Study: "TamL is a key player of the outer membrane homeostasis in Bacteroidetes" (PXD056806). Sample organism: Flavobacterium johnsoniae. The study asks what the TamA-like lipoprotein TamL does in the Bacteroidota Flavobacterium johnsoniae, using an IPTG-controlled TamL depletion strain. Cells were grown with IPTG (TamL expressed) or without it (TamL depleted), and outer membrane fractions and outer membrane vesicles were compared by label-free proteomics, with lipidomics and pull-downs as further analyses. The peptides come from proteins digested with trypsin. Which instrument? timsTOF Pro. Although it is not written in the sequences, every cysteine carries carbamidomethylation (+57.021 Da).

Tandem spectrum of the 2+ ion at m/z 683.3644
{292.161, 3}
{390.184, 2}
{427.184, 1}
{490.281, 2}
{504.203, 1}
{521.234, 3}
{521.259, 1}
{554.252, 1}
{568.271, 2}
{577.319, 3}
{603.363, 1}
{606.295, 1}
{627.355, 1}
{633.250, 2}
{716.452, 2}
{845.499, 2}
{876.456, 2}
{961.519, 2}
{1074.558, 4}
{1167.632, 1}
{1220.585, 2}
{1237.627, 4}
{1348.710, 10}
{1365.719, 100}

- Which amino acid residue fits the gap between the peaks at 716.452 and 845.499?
  The spacing comes out at 129.047. That corresponds to glutamate (E), residue mass 129.043.

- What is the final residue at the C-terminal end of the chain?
  That is arginine (R).

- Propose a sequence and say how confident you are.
  KYNDELIALMR
Estimated probability: 0.99

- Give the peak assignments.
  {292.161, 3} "b2"
{390.184, 2} "?"
{427.184, 1} "?"
{490.281, 2} "y4"
{504.203, 1} "b4-NH3"
{521.234, 3} "b4"
{521.259, 1} "?"
{554.252, 1} "?"
{568.271, 2} "?"
{577.319, 3} "?"
{603.363, 1} "y5"
{606.295, 1} "?"
{627.355, 1} "?"
{633.250, 2} "b5-NH3"
{716.452, 2} "y6"
{845.499, 2} "y7"
{876.456, 2} "b7"
{961.519, 2} "?"
{1074.558, 4} "y9"
{1167.632, 1} "?"
{1220.585, 2} "y10-NH3"
{1237.627, 4} "y10"
{1348.710, 10} "?"
{1365.719, 100} "precursor"